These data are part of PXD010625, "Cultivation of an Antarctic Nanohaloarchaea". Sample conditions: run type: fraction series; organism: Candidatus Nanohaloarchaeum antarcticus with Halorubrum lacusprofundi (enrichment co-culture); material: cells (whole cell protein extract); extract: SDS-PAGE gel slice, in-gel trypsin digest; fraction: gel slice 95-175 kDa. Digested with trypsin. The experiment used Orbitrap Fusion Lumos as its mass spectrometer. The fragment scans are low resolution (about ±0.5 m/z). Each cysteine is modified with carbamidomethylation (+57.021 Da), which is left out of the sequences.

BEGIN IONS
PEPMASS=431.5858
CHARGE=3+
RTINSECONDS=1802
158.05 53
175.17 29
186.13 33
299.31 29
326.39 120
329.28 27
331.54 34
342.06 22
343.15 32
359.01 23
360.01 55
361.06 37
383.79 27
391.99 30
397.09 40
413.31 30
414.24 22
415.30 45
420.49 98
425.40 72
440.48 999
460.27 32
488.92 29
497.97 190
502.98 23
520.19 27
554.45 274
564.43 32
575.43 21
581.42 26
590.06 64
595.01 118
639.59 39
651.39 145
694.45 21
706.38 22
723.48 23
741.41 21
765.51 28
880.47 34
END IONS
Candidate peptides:
  NALDPALLRPGR (confident, 99%)
Calculated monoisotopic mass: 1291.7361 Da; Share of listed intensity explained: 59%; Backbone bonds with an ion: 7 of 11; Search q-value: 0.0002; Neutral mass: 1291.736 Da; Order not shown by the fragments: A6-R9, P10-G11
Fragment annotation: 175.17 -> y1, 186.13 -> b2, 299.31 -> b3, 326.39 -> y9-H2O^3+, 329.28 -> y3, 391.99 -> y7^2+, 440.48 -> y8^2+, 497.97 -> y9^2+, 554.45 -> y10^2+, 590.06 -> y11^2+